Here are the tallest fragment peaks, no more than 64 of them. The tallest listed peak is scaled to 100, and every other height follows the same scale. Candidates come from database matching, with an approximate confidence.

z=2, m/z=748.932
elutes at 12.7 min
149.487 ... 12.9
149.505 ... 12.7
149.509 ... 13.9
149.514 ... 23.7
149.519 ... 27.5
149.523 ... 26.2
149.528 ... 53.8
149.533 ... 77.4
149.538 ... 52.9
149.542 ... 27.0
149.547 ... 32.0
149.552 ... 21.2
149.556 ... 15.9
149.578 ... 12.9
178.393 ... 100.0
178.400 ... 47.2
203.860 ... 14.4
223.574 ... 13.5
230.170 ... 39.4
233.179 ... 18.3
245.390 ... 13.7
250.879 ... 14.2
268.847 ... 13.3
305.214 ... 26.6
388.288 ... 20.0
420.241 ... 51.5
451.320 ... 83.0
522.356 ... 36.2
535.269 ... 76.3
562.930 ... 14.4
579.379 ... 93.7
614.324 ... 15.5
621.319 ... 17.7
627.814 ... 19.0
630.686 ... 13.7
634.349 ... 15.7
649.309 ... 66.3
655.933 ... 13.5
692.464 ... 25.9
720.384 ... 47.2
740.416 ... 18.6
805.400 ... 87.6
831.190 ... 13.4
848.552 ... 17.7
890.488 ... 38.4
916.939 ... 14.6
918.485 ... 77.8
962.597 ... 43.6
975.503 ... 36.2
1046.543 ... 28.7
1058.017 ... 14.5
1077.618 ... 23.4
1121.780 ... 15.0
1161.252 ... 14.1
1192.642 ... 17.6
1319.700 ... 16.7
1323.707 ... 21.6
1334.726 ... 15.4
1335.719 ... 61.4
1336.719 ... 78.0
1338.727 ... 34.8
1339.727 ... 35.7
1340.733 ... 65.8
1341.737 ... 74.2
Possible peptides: {"(tmtpro)-DDNVGLGAK(tmtpro)": 0.99}
Chemical formula: C52[13C]14H111N13[15N]4O21
Calculated monoisotopic mass: 1495.8492 Da
Matched intensity: 39%
Bond coverage: 7 of 8
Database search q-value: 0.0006
Protein: Protein PXR1 (PXR1, P53335)
Measured neutral mass: 1495.849 Da
Residues whose order the peaks leave open: V4-G5
Marked peaks:
149.487 ... 12.9 <none>
149.505 ... 12.7 <none>
149.509 ... 13.9 <none>
149.514 ... 23.7 <none>
149.519 ... 27.5 <none>
149.523 ... 26.2 <none>
149.528 ... 53.8 <none>
149.533 ... 77.4 <none>
149.538 ... 52.9 <none>
149.542 ... 27.0 <none>
149.547 ... 32.0 <none>
149.552 ... 21.2 <none>
149.556 ... 15.9 <none>
149.578 ... 12.9 <none>
178.393 ... 100.0 <none>
178.400 ... 47.2 <none>
203.860 ... 14.4 <none>
223.574 ... 13.5 <none>
230.170 ... 39.4 <none>
233.179 ... 18.3 <none>
245.390 ... 13.7 <none>
250.879 ... 14.2 <none>
268.847 ... 13.3 <none>
305.214 ... 26.6 <cleaved tag>
388.288 ... 20.0 <none>
420.241 ... 51.5 <b1>
451.320 ... 83.0 <y1>
522.356 ... 36.2 <y2>
535.269 ... 76.3 <b2>
562.930 ... 14.4 <none>
579.379 ... 93.7 <y3>
614.324 ... 15.5 <none>
621.319 ... 17.7 <a3>
627.814 ... 19.0 <none>
630.686 ... 13.7 <none>
634.349 ... 15.7 <none>
649.309 ... 66.3 <b3>
655.933 ... 13.5 <none>
692.464 ... 25.9 <y4>
720.384 ... 47.2 <none>
740.416 ... 18.6 <prec-NH3 2+>
805.400 ... 87.6 <b5>
831.190 ... 13.4 <none>
848.552 ... 17.7 <y6>
890.488 ... 38.4 <a6>
916.939 ... 14.6 <none>
918.485 ... 77.8 <b6>
962.597 ... 43.6 <y7>
975.503 ... 36.2 <b7>
1046.543 ... 28.7 <b8>
1058.017 ... 14.5 <none>
1077.618 ... 23.4 <y8>
1121.780 ... 15.0 <none>
1161.252 ... 14.1 <none>
1192.642 ... 17.6 <none>
1319.700 ... 16.7 <none>
1323.707 ... 21.6 <none>
1334.726 ... 15.4 <none>
1335.719 ... 61.4 <none>
1336.719 ... 78.0 <none>
1338.727 ... 34.8 <none>
1339.727 ... 35.7 <none>
1340.733 ... 65.8 <none>
1341.737 ... 74.2 <none>

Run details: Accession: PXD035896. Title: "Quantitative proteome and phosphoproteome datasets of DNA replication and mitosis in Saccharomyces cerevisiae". Sample source (organism): Saccharomyces cerevisiae. The study profiles proteome and phosphoproteome changes during S-phase progression and mitotic arrest in budding yeast. Triplicate cultures were synchronized in G1 with alpha factor and released into fresh medium (harvested at 30 and 40 min, early and late S-phase) or into nocodazole (harvested at 90 min, mitotic arrest). Samples were multiplexed with TMT isobaric tags. Peptides were produced with trypsin as the protease. Spectra were acquired by HCD fragmentation.